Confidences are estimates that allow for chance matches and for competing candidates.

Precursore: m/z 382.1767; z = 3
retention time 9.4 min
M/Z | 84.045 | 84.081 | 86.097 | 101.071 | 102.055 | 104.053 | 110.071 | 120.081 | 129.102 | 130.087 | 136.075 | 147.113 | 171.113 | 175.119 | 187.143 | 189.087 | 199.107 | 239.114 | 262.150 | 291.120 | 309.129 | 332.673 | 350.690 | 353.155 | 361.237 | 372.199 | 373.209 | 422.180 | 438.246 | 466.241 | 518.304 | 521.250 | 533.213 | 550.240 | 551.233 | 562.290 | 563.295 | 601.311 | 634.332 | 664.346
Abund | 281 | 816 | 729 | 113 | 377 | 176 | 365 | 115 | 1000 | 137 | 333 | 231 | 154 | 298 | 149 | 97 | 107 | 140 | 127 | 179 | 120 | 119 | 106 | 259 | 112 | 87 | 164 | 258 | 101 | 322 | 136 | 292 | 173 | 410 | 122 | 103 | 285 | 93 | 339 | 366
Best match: HTNLEQC[Carbamidomethyl]SR - 0.99
Modifications: carbamidomethylation on C7
Protein match: Apoptosis inhibitor 5 (A0A7M7Q944)
Position in protein: 233-241
Precursor neutral mass: 1143.508 Da
Order taken from the database: H1-T2
Identified fragments:
84.05,immonium E-H2O
86.10,immonium L/I
101.07,immonium Q
102.06,immonium E
110.07,immonium H
175.12,y1
239.11,b2
262.15,y2
353.16,b3
422.18,y3
438.25,a4
466.24,b4
533.21,y4-NH3
550.24,y4

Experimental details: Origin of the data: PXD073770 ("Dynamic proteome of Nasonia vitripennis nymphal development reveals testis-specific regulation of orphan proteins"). The sample was prepared from Nasonia vitripennis. Digestion protease: trypsin. Recorded on Q Exactive HF.